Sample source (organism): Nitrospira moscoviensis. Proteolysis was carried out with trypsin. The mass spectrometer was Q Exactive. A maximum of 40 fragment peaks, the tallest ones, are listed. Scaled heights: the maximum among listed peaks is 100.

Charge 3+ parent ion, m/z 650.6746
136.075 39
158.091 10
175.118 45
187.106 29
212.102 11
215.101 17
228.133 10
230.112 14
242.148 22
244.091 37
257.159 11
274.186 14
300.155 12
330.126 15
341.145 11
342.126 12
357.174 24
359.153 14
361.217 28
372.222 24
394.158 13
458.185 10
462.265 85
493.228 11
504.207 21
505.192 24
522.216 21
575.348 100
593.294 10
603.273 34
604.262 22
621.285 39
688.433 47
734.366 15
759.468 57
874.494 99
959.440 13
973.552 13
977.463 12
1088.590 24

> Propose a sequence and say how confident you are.
QTEYVLQDVDALLTSVR [99%]

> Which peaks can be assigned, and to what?
y1 = 175.118, y2 = 274.186, y3 = 361.217, y4 = 462.265, y5 = 575.348, y6 = 688.433, y7 = 759.468, y8 = 874.494, y10 = 1088.590, b2 = 230.112, b3 = 359.153, b4 = 522.216, b5 = 621.285, b6 = 734.366, y1-NH3 = 158.091, y2-NH3 = 257.159, b2-H2O = 212.102, b3-H2O = 341.145, b3-NH3 = 342.126, b4-H2O = 504.207, b4-NH3 = 505.192, b5-H2O = 603.273, b5-NH3 = 604.262, b8-H2O = 959.440, a5 = 593.294, int. SV = 187.106, int. DV = 215.101, int. LQ = 242.148, int. QD = 244.091, int. DAL = 300.155, int. DVD = 330.126, int. LQD = 357.174, int. TEY = 394.158, int. QDVD = 458.185, int. TEYV = 493.228, immonium Y = 136.075

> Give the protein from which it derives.
AsmA domain-containing protein (NITMOv2_0201, A0A0K2G6P0), residues 177 to 193.